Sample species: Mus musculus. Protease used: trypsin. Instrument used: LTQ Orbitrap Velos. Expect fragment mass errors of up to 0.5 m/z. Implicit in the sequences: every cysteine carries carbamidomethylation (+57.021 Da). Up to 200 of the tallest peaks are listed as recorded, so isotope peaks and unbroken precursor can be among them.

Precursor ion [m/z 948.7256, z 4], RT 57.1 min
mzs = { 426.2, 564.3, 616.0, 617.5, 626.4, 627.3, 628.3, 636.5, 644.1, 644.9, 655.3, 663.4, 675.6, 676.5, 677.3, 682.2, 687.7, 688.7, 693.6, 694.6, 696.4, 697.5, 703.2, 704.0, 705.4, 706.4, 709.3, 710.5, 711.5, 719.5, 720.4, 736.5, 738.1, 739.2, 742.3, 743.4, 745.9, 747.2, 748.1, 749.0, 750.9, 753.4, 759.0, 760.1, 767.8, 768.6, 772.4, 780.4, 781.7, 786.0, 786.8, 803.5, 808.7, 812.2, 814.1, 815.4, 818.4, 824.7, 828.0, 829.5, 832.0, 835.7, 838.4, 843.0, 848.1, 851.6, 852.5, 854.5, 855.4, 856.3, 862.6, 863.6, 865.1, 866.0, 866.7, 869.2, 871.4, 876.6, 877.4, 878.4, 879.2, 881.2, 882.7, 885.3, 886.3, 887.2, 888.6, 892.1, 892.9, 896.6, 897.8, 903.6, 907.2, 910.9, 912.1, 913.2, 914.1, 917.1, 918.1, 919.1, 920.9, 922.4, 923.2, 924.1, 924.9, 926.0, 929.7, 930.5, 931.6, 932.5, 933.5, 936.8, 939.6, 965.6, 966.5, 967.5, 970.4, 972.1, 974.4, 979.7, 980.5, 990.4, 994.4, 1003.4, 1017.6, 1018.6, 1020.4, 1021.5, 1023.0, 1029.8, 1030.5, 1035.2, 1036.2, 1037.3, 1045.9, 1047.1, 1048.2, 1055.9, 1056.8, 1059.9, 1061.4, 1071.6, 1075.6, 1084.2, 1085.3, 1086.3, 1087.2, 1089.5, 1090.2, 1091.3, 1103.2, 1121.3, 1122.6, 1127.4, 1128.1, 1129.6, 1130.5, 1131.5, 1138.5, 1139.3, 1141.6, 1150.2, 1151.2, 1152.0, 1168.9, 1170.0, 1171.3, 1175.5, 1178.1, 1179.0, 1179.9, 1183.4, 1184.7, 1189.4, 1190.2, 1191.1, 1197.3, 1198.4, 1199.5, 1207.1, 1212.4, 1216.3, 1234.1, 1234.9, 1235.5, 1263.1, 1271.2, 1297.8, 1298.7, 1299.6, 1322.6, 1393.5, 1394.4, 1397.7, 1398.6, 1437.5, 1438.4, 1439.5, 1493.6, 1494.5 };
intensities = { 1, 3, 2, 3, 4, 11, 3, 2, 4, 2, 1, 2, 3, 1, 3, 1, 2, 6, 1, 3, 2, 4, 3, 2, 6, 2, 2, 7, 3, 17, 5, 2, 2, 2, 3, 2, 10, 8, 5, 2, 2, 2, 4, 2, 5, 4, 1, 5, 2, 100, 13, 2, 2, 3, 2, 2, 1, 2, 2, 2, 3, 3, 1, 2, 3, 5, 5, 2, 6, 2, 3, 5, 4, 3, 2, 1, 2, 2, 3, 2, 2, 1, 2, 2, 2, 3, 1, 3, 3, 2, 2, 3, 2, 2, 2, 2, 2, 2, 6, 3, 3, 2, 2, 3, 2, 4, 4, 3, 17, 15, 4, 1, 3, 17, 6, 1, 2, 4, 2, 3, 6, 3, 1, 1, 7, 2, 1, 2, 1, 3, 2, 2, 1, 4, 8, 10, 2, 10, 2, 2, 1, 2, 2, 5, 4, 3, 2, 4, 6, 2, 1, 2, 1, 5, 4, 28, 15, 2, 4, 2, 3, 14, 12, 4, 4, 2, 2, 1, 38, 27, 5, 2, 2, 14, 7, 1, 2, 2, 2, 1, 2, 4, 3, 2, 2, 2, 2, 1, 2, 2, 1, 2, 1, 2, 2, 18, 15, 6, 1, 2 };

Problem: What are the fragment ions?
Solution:
ion	m/z
y5	627.3
y5 iso1	628.3
b12^2+	719.5
y13^2+ or y20-18^3+	747.2
y21^3+	786.0
b8	879.2
b16^2+	931.6
y17^2+	965.6
y8	970.4
y18^2+	1045.9
b28^3+	1055.9
y9	1084.2
y20^2+	1129.6
b20^2+	1150.2
y21^2+	1178.1
y31^3+ or b21-18^2+	1189.4
b12	1437.5
b12 iso1	1438.4

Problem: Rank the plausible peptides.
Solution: LIDALESHRDTWPPACPPLEPAKLNDIDGFFTR
Assignment confidence: 99%